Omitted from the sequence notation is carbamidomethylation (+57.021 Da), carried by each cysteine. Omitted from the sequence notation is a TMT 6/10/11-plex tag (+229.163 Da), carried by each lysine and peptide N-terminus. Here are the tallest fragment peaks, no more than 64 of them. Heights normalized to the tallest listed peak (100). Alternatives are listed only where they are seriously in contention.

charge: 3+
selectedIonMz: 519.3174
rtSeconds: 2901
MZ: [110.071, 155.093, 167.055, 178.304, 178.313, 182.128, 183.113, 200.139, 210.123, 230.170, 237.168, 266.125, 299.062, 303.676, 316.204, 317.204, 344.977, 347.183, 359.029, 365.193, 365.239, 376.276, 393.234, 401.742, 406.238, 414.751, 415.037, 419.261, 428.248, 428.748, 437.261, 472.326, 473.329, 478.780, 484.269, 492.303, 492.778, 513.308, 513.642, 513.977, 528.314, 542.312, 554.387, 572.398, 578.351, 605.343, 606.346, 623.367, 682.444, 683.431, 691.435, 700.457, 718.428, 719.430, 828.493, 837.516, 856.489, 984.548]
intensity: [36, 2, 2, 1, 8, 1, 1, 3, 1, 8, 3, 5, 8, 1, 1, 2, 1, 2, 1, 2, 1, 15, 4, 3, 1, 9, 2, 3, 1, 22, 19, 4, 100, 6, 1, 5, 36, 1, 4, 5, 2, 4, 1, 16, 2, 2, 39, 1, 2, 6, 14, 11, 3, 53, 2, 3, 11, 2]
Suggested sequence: YVNIHQVPK
Assignment confidence: 99%
Modified residues: only the fixed ones
Molecular formula: C67[13C]8H120N16[15N]2O17
Protein: Large ribosomal subunit protein uL5c (RPL5, O04603)
Position in protein: 77-85
Taxon: Arabidopsis thaliana
Order not fixed by the main ion series: none
Interpreted peaks: y2 = 473.329 | b4 = 719.430 | b3 = 606.346 | b6^2 = 492.778 | immonium H = 110.071 | b5^2 = 428.748 | y3 = 572.398 | y1 = 376.276 | a4 = 691.435 | b5 = 856.489 | y4 = 700.457 | whole tag = 230.170 | y4-NH3 = 683.431 | precursor-NH3^3 M+1 = 513.977 | HQ internal = 266.125 | b2 = 492.303 | precursor-NH3^3 = 513.642 | b7^2 = 542.312 | b1 = 393.234 | y5^2 = 419.261 | y2^2 = 237.168 | y5 = 837.516 | b6 = 984.548 | a5 = 828.493 | y4-H2O = 682.444 | NIH internal = 365.193 | a3 = 578.351 | a1 = 365.239 | y3-H2O = 554.387 | b6-NH3^2 = 484.269

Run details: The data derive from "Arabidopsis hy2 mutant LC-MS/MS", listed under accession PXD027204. In terms of species, the sample is from Arabidopsis thaliana. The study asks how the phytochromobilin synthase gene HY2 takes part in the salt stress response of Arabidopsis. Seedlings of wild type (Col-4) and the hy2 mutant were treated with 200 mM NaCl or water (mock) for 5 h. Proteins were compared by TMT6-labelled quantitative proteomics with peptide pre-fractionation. Sample conditions: strain: Col-4; material: seedlings; genotype: wild type; medium: half-strength Murashige and Skoog, 1% sucrose, agar; fraction: 5. Digestion protease: trypsin. Mass spectrometer Orbitrap Fusion Lumos, fragmentation HCD.